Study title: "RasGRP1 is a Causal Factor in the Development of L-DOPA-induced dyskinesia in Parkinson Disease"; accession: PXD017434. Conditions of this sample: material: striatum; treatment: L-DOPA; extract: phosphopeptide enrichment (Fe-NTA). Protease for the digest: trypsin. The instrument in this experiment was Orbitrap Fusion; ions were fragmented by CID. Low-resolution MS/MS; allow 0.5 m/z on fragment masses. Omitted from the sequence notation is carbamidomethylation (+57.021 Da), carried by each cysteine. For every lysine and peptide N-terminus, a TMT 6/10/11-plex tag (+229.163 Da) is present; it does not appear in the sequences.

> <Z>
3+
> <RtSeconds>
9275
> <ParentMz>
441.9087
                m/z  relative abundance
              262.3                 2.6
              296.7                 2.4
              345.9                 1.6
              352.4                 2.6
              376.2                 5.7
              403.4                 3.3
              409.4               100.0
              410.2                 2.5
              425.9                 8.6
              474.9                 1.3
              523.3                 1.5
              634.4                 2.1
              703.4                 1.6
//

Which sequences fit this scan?
LSGFS[+79.9663]FK
Probability correct: 95%

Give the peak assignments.
precursor-H3PO4+++ 409.4, b6-H3PO4++ 425.9, y1 376.2, y2++ 262.3, b5-H3PO4++ 352.4, y3-H3PO4++ 296.7, b4 634.4, b5-H3PO4 703.4, y2 523.3